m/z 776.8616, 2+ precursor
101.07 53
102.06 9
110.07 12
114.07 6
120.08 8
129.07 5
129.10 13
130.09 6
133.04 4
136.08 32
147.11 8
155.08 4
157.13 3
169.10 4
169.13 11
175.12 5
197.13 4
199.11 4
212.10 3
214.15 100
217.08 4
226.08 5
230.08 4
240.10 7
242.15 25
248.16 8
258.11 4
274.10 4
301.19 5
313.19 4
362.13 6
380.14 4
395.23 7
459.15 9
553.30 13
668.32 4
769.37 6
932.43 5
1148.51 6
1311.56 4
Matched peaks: y1 = 147.11; y2 = 248.16; y3 = 395.23; y5 = 553.30; y6 = 668.32; y7 = 769.37; y8 = 932.43; y10 = 1148.51; y11 = 1311.56; b1 = 129.07; b2 = 242.15; y1-18 = 129.10; y1-17 = 130.09; a1 = 101.07; a2 = 214.15; SE internal = 217.08; TDG internal = 274.10; YSE-18 internal = 362.13; YSE internal = 380.14; E immonium = 102.06; F immonium = 120.08; Y immonium = 136.08
Possible sequences: {"[Carbamidomethyl]-ALYSEYTDGTFTK": "fairly confident, 85%", "other": "doubtful, 15%"}
Mods: carbamidomethylation on the N-terminus
Chemical formula: C70H101N15O25
Precursor error: -0.4 ppm
Backbone bonds with an ion: 10 of 12
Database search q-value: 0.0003
Organism: Rattus norvegicus
Observed mass: 1551.709 Da

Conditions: This sample is of Rattus norvegicus origin. Sample conditions: method: nanoLC-MS/MS, data-dependent acquisition, label-free. The proteins had been digested by trypsin.